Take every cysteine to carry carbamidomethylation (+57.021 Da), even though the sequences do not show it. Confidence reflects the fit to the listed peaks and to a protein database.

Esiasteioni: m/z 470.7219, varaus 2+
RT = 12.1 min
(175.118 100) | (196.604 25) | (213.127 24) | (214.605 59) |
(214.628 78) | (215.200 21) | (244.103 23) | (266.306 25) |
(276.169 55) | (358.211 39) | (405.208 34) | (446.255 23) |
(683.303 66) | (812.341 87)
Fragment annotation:
- 175.12: y1
- 276.17: y2
- 405.21: y3
- 683.30: y5
- 812.34: y6
Match: KEYDETR
Probability correct: 0.99
Modifications: none | Calculated monoisotopic mass: 939.4298 Da | Precursor mass error: -0.6 ppm | Species: Mycobacterium tuberculosis | Neutral mass: 939.429 Da | Stretches of unproven order: Y3-D4

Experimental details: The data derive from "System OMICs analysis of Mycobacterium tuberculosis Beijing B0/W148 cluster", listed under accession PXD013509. Sample: Mycobacterium tuberculosis. Cells grown statically in Middlebrook 7H9 with OADC, bead-beating lysis, SDS/DTT, 1D SDS-PAGE, in-gel trypsin digestion (fractionated or total load), C18 cleanup; nano-LC C18 with Q Exactive HF, data-dependent top-25 HCD. The peptides result from digestion with trypsin.